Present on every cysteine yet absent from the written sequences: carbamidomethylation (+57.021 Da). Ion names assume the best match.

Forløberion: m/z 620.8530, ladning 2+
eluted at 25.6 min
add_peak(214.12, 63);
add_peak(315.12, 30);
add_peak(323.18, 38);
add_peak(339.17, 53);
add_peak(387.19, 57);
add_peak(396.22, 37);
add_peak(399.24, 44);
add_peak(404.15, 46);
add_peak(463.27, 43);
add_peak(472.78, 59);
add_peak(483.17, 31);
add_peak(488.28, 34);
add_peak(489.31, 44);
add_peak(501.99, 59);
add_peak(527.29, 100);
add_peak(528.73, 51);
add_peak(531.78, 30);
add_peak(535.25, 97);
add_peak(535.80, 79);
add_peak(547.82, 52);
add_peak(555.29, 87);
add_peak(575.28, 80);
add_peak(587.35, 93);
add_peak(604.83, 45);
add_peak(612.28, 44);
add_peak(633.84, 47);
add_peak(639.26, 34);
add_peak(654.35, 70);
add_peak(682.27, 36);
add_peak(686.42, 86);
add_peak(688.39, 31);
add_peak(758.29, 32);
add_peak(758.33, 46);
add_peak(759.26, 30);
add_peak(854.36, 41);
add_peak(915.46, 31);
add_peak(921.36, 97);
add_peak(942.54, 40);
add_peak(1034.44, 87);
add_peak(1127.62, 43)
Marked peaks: 527.29: y9-NH3++, 587.35: y5, 555.29: b5, 686.42: y6, 535.80: y9++, 654.35: b6, 1127.62: y10, 942.54: y8, 488.28: y4
Best candidate: LGQQQVVEIAR, 99%
Formula: C53H93N17O17
Theoretical neutral mass: 1239.6935 Da
Matched intensity: 29%
Cleavages seen: 6 of 10
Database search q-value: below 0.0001
Protein: RbsA-3, ribose ABC transporter, ATP-binding protein (rbsA-3, Q578Y2)
Location: 154-164
Organism: Brucella abortus
Neutral mass: 1239.691 Da
Order not fixed by the main ion series: E8-R11

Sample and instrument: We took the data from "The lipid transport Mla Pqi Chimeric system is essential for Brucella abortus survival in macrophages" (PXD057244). The sample comes from Brucella abortus. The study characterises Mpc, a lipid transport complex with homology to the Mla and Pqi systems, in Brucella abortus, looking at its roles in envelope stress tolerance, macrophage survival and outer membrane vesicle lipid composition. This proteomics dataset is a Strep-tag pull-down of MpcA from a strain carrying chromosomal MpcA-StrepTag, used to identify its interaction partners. Sample details: material: cell lysate; extract: Strep-tag affinity pull-down of MpcA (MagStrep XT beads). Digested with trypsin. Mass spectrometer: timsTOF Pro.